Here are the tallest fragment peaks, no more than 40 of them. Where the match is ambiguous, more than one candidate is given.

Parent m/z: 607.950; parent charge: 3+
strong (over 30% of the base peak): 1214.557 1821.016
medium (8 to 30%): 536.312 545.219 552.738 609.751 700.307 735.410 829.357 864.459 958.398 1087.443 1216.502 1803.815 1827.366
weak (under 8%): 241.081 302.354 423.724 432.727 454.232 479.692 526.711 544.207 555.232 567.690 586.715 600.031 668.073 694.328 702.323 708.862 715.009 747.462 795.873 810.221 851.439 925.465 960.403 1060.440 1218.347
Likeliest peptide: RPAEDMEEEQAFK[hydroxyisobutyryl]R [possible]
Observed mass: 1820.828 Da
Peak assignments: 536.312 = y3, 735.410 = y5, 864.459 = y6, 432.727 = y6++, 700.307 = b6, 829.357 = b7, 958.398 = b8, 479.692 = b8++, 1087.443 = b9, 423.724 = y6-H2O++, 544.207 = int PAEDM

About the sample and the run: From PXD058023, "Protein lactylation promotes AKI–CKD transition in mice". This one is from Mus musculus. The sample: material: kidney. The digest was prepared with trypsin. The peptides were measured on timsTOF Pro. The software merged each recognised isotope cluster into one peak at charge 1.